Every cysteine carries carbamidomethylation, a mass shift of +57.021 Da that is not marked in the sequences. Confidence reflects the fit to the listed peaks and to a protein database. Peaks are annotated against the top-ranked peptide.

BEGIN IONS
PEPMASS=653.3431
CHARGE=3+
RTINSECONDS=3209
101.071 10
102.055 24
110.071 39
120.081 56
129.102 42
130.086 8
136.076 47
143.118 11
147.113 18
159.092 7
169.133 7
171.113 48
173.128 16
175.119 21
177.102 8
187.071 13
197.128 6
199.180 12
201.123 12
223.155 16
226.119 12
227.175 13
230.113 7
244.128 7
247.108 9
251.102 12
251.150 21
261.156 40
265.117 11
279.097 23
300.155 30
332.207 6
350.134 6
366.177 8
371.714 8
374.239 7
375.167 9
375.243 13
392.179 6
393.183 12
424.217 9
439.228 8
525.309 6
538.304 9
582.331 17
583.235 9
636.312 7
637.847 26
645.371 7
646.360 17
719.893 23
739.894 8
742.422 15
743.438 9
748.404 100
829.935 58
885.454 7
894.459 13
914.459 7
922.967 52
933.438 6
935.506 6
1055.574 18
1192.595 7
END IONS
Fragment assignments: Q immonium (101.07); E immonium (102.06); F immonium (120.08); Y immonium (136.08); a2 (143.12); b2 (171.11); y1 (175.12); internal GE (187.07); internal LI-CO (199.18); internal LI (227.18); internal YT-H2O (247.11); internal YT (265.12); b3 (300.16); internal GEY (350.13); y3 (439.23); y8 2+ (525.31); y9 2+ (582.33); y10-NH3 2+ (637.85); y10 2+ (646.36); y11 2+ (719.89); y12-NH3 2+ (739.89); y12 2+ (748.40); y13 2+ (829.94); y14-H2O 2+ (885.45); y14 2+ (894.46); y15-NH3 2+ (914.46); y15 2+ (922.97)
Top candidate: LGEYGFQNELIVRYTR (confidence 99%)
Modified residues: none | Bond coverage: 10 of 15 | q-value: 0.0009 | Measured neutral mass: 1957.007 Da | Order taken from the database: E9-R13, Y14-T15

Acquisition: Digestion protease: trypsin. Acquired on Q Exactive HF-X.